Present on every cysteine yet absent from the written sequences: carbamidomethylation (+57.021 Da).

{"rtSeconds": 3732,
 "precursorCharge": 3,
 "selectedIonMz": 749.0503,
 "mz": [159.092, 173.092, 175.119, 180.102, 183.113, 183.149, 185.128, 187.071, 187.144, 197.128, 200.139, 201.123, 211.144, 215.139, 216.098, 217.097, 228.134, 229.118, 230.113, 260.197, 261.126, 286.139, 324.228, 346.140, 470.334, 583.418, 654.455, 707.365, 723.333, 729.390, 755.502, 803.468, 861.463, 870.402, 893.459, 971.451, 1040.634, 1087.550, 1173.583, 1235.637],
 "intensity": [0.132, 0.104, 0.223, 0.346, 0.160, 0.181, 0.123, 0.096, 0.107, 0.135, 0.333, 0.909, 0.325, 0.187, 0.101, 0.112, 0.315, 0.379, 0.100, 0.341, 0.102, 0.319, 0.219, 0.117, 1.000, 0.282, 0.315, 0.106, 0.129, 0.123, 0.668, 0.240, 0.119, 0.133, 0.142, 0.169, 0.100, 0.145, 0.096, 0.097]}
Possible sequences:
1. DLGFNNTQEADDGLTALPLLK: good, 90%
Mass error: +0.7 ppm | Intensity explained: 64% | Cleavages seen: 9 of 20 | Precursor neutral mass: 2244.129 Da | Residues whose order the peaks leave open: D1-L2, F4-D11, D12-L14, L20-K21
Ions assigned: 260.197: y2 +LK | 187.144: y3^2 +L | 470.334: y4 +P | 583.418: y5 +L | 654.455: y6 +A | 755.502: y7 +T | 1040.634: y10 +DGL | 229.118: b2 +DL | 286.139: b3 +G | 201.123: a2 | 173.092: internal TA | 183.149: internal LP-CO | 185.128: internal AL | 187.071: internal AD | 197.128: internal LT-H2O | 211.144: internal LP | 215.139: internal LT | 216.098: internal NT | 230.113: internal TQ | 324.228: internal LPL

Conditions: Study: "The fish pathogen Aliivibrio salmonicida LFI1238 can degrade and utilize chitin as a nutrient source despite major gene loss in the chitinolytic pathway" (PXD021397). organism=Aliivibrio salmonicida LFI1238. Protease for the digest: trypsin. Instrument: Q Exactive; fragmentation: HCD.